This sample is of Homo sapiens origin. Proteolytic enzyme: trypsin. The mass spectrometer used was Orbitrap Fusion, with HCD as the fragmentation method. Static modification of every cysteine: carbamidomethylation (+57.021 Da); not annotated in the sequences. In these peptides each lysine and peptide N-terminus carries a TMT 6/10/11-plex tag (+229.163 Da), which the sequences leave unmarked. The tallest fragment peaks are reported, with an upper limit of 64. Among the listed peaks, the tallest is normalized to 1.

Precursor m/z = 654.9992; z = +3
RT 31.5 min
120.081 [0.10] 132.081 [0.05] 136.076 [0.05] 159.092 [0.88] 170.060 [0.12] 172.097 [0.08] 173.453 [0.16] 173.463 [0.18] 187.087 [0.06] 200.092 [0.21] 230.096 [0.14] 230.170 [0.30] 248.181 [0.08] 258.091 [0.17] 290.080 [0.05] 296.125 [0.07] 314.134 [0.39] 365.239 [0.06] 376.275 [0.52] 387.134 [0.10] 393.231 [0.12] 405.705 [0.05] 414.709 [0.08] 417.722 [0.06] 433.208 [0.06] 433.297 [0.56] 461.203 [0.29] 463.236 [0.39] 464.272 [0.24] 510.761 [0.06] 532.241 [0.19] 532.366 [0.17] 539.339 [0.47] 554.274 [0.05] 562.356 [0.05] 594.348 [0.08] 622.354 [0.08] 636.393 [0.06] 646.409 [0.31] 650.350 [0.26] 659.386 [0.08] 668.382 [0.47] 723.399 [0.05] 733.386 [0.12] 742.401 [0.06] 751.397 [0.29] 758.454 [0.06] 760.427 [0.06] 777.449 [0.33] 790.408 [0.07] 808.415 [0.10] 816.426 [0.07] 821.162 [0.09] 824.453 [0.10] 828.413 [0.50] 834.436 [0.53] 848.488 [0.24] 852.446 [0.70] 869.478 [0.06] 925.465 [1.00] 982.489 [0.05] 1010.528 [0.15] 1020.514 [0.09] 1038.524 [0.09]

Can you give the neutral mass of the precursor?
Taking the proton mass 1.00728 off the m/z and then multiplying by 3 gives 1961.976 Da.

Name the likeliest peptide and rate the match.
YAWTTWPCEYK, probability 0.99

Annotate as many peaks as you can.
immonium Y = 136.08 | immonium W = 159.09 | int PC-CO = 230.10 | tag ion = 230.17 | int PC = 258.09 | int CE = 290.08 | a1 = 365.24 | y1 = 376.28 | int PCE = 387.13 | b1 = 393.23 | y4-H2O++ = 405.71 | y4++ = 414.71 | y5++ = 463.24 | b2 = 464.27 | y2 = 539.34 | a3 = 622.35 | b3 = 650.35 | y3 = 668.38 | a4 = 723.40 | b4-H2O = 733.39 | b4 = 751.40 | a5 = 824.45 | y4 = 828.41 | b5-H2O = 834.44 | b5 = 852.45 | y5 = 925.47 | a6 = 1010.53 | b6-H2O = 1020.51 | b6 = 1038.52

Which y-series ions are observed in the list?
y1, y2, y3, y4 and y5.

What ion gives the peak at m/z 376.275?
m/z 376.275, ion y1, the last residue (K), charge 1+.

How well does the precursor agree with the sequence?
By calculation the m/z is 654.9990, which means an error of +0.3 ppm.